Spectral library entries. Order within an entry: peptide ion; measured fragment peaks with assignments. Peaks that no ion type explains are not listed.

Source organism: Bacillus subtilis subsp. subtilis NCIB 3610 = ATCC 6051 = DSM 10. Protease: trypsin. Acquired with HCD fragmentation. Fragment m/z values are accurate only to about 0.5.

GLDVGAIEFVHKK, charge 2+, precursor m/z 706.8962
258.14 | 85 [a3+ or y2-NH3+]
275.18 | 145 [y2+]
286.16 | 1000 [b3+]
357.16 | 174 [a4+]
412.19 | 444 [y3+]
413.18 | 109 [y3+ isotope]
414.15 | 159 [a5+]
511.15 | 158 [y4+]
513.11 | 134 [b6+]
514.89 | 223 [y9++]
641.29 | 82 [y5-NH3+]
658.27 | 152 [y5+]
697.73 | 170 [parent-H2O++]
787.40 | 223 [y6+]
788.27 | 99 [y6+ isotope]
900.45 | 229 [y7+]
901.41 | 90 [y7+ isotope]
971.50 | 136 [y8+]
1028.84 | 860 [y9+]
How sure: 90%

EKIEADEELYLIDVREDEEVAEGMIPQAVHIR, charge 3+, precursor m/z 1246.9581
240.06 | 924 [b2-H2O+]
258.12 | 297 [b2+]
353.14 | 277 [b3-H2O+]
371.16 | 734 [b3+]
372.16 | 250 [b3+ isotope]
500.31 | 304 [b4+]
501.18 | 65 [b4+ isotope]
553.24 | 152 [b5-H2O+]
571.29 | 191 [b5+]
686.31 | 158 [b6+]
820.36 | 1000 [y7+]
909.04 | 78 [b15++]
933.42 | 176 [y8+]
934.58 | 81 [y8+ isotope]
1057.59 | 66 [b9+]
1121.62 | 289 [y10+]
1122.56 | 201 [y10+ isotope]
1147.41 | 580 [y20++]
How sure: 99%

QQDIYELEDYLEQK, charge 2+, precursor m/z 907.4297
257.22 | 394 [b2+ or y2-H2O+]
258.11 | 447 [y2-NH3+]
275.16 | 191 [y2+]
354.13 | 472 [b3-H2O+]
355.09 | 1000 [b3-NH3+]
356.07 | 152 [b3-NH3+ isotope]
372.10 | 245 [b3+]
386.20 | 305 [y3-H2O+]
404.15 | 183 [y3+]
467.19 | 221 [b4-H2O+]
468.14 | 453 [b4-NH3+]
469.24 | 103 [b4-NH3+ isotope]
485.12 | 95 [b4+]
517.22 | 300 [y4+]
518.16 | 94 [y4+ isotope]
630.19 | 117 [b5-H2O+]
680.21 | 349 [y5+]
778.28 | 111 [y6-NH3+]
898.64 | 345 [parent-H2O++]
924.48 | 305 [y7+]
1037.47 | 326 [y8+]
1038.55 | 97 [y8+ isotope]
1166.57 | 306 [y9+]
1167.71 | 123 [y9+ isotope]
How sure: 99%